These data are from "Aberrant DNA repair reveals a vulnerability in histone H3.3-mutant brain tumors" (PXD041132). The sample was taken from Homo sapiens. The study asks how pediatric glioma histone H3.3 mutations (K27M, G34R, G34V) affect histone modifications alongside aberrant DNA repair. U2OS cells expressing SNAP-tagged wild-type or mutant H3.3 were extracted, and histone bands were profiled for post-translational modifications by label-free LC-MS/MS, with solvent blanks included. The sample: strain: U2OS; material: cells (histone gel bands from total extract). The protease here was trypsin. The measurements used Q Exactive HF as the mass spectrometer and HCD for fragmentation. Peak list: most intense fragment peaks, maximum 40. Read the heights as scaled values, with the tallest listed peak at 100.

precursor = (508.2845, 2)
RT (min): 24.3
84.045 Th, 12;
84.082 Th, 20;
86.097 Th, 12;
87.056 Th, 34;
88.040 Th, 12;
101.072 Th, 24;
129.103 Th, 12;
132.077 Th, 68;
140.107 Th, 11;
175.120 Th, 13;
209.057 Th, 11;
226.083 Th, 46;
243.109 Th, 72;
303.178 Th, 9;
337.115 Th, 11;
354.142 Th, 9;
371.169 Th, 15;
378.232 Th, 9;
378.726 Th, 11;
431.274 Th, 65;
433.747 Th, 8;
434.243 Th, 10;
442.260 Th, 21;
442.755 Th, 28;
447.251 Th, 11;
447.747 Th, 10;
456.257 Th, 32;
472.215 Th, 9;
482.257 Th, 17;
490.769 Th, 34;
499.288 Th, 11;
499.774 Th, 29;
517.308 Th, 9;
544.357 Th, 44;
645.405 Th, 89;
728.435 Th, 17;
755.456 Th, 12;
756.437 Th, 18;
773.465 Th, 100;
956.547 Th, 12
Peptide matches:
#1 NQQTIGARK, secure, 99%
PTMs: none; Theoretical neutral mass: 1014.5570 Da; Precursor mass error: -2.6 ppm; Matched intensity: 69%; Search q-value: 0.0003; Source protein: eIF5-mimic protein 2 (BZW1, Q7L1Q6); Position in protein: 247-255; Protein's organism: Homo sapiens; Residues whose order the peaks leave open: N1-Q2, G6-K9
Matched peaks: 84.045 [Q-NH3 immonium]; 84.082 [K-NH3 immonium]; 86.097 [L/I immonium]; 87.056 [a1]; 101.072 [Q immonium]; 129.103 [y1-H2O]; 226.083 [b2-NH3]; 243.109 [b2]; 354.142 [b3-NH3]; 371.169 [b3]; 378.232 [y7-H2O 2+]; 378.726 [y7-NH3 2+]; 431.274 [y4]; 442.260 [y8-H2O 2+]; 442.755 [y8-NH3 2+]; 472.215 [b4]; 499.774 [parent-NH3 2+]; 544.357 [y5]; 645.405 [y6]; 755.456 [y7-H2O]; 756.437 [y7-NH3]; 773.465 [y7]